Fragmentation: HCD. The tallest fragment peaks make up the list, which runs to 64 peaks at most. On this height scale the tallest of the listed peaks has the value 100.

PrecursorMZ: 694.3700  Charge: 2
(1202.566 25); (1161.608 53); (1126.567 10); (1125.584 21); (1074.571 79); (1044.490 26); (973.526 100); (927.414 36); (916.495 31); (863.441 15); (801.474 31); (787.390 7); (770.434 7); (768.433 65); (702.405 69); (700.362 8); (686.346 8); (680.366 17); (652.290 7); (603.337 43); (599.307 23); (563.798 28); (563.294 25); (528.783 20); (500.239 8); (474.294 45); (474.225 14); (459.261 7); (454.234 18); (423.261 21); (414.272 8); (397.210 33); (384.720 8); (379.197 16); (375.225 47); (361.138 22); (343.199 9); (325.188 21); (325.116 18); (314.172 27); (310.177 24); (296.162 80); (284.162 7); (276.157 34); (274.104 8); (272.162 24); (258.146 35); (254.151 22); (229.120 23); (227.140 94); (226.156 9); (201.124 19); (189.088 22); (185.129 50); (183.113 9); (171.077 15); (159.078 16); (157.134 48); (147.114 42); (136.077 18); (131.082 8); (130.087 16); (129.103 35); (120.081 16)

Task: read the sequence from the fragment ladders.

The neutral mass of the precursor (m/z 694.3700, 2+) is 1386.725 Da.

y ions, from the C-terminus, starting at water plus a proton (19.018):
y1 147.114: +128.096 = K
y2 276.157: +129.043 = E
y3 375.225: +99.068 = V
y4 474.294: +99.069 = V
y5 603.337: +129.043 = E
y6 702.405: +99.068 = V
y7 801.474: +99.069 = V
y8 916.495: +115.021 = D
y9 973.526: +57.031 = G
y10 1074.571: +101.045 = T
y11 1161.608: +87.037 = S
Whole peptide (MH+) minus the last y ion: 226.12 = an unread stretch

For the b series, read from the N-terminus and start from a proton (1.007):
b(n) 227.140: +226.133 = an unread stretch
b(n) 314.172: +87.032 = S

What the steps support is [gap 226.133]STGDVVEVVEK; they leave the rest open.

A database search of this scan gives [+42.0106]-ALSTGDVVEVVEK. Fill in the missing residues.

[+42.0106]-AL accounts for the 226.133 gap (calc. 226.132).
Calculated mass 1386.724 Da; observed 1386.725 Da.

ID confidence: secure
Fragment ions:
* 129.103 = y1-H2O
* 130.087 = y1-NH3
* 131.082 = internal TG-CO
* 147.114 = y1
* 159.078 = internal TG
* 171.077 = internal ST-H2O
* 183.113 = internal LS-H2O
* 189.088 = internal ST
* 201.124 = internal LS
* 227.140 = b2
* 229.120 = internal VE
* 258.146 = y2-H2O
* 274.104 = internal TGD
* 276.157 = y2
* 296.162 = b3-H2O
* 314.172 = b3
* 361.138 = internal STGD
* 375.225 = y3
* 397.210 = b4-H2O
* 454.234 = b5-H2O
* 474.294 = y4
* 528.783 = y10-H2O++
* 603.337 = y5
* 702.405 = y6
* 801.474 = y7
* 916.495 = y8
* 973.526 = y9
* 1074.571 = y10
* 1161.608 = y11